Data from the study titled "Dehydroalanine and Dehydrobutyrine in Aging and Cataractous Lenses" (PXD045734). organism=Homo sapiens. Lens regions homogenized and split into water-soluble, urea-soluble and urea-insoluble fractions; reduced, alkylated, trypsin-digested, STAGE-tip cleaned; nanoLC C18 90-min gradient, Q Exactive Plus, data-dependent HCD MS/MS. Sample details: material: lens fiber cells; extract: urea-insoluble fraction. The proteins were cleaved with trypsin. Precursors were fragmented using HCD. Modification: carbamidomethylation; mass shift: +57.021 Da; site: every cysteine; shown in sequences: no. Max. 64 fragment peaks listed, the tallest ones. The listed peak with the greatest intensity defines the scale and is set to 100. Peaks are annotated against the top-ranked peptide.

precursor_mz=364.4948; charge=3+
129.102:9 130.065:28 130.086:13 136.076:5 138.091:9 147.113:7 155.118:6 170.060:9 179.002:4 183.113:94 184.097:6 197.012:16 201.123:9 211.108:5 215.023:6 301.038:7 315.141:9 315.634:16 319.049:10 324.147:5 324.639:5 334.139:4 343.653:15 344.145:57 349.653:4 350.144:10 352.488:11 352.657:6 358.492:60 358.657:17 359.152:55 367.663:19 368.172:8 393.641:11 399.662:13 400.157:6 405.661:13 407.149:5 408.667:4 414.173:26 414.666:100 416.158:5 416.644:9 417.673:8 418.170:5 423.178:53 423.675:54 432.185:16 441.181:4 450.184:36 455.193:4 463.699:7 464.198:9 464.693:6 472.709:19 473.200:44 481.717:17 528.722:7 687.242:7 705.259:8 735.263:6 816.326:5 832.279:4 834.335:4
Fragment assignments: none
Proposed sequence: not identified